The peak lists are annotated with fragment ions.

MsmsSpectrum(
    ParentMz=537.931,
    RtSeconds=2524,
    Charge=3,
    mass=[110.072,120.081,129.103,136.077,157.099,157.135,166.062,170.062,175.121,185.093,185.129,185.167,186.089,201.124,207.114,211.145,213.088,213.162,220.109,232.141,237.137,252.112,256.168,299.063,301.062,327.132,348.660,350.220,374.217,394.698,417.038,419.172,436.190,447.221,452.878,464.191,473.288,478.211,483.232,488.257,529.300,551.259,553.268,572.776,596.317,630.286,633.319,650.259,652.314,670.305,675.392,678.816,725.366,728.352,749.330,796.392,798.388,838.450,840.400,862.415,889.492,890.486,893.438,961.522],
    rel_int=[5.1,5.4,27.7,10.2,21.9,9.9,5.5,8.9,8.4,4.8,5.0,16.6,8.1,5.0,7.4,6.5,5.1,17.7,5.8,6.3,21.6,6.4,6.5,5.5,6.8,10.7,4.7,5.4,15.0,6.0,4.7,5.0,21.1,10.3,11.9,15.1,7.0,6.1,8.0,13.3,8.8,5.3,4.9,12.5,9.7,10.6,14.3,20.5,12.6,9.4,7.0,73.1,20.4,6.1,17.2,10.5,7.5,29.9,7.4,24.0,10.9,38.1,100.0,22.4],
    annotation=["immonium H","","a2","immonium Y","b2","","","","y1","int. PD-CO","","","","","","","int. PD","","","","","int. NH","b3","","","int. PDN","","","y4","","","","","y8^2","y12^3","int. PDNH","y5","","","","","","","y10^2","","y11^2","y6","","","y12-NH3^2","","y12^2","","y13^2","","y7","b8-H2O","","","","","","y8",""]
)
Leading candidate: GVVPDNHPYC[Carbamidomethyl]VGAAR
Estimated confidence: 99%
Also possible: -
PTMs: carbamidomethylation on C10 | Elemental formula: C69H106N22O21S | Cleavages seen: 10 of 14 | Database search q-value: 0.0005 | Protein match: 2-hydroxyacyl-CoA lyase 1 (HACL1, Q9UJ83)

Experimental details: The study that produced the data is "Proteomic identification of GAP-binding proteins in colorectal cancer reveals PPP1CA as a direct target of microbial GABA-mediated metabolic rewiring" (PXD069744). Sample species: Homo sapiens. The sample: strain: RKO; material: cell lysate; health: colorectal cancer; treatment: glyceraldehyde 3-phosphate. Peptides were produced with trypsin as the protease. Data were collected with HCD fragmentation on Orbitrap Fusion Lumos.